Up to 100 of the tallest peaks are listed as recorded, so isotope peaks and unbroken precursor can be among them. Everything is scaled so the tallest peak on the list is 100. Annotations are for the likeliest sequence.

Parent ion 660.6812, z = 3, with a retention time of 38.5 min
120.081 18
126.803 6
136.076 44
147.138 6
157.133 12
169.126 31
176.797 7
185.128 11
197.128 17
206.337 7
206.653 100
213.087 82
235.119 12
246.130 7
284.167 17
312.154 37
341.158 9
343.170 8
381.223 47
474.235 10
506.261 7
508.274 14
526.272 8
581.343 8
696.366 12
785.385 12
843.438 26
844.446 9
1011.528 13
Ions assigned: 284.167 = y2 +HK; 381.223 = y3 +P; 581.343 = y5 +VT; 696.366 = y6 +D; 843.438 = y7 +F; 1011.528 = y9 +PA; 506.261 = y9^2; 185.128 = b2 +IA; 157.133 = a2; 312.154 = int(PDV); 474.235 = int(PVYN); 508.274 = int(PDVPV); 120.081 = imm(F); 136.076 = imm(Y); 844.446 = y7 M+1
Ranking:
- IAPDVPVYNPAFDVTPHK: probable, 90%
Modified residues: none | Theoretical neutral mass: 1979.0153 Da | Mass error: +3.3 ppm | Backbone bonds with an ion: 7 of 17 | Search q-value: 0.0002 | Protein match: Putative methylthioribose-1-phosphate isomerase (PF1349, Q8U178) | Location: 312-329

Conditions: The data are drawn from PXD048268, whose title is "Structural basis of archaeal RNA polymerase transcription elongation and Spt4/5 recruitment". The sample comes from Pyrococcus furiosus. Experimental condition: strain: HisOnly; material: His-tag affinity eluate from cell lysate; genotype: plasmid expressing 6xHis-tag only; treatment: pulldown bait: His-tag only (control); time: 12 hours growth; medium: half-strength SME with yeast extract, peptone, pyruvate; setting: 95 °C, anaerobic. Proteolysis: trypsin. The measurements were made on Q Exactive HF.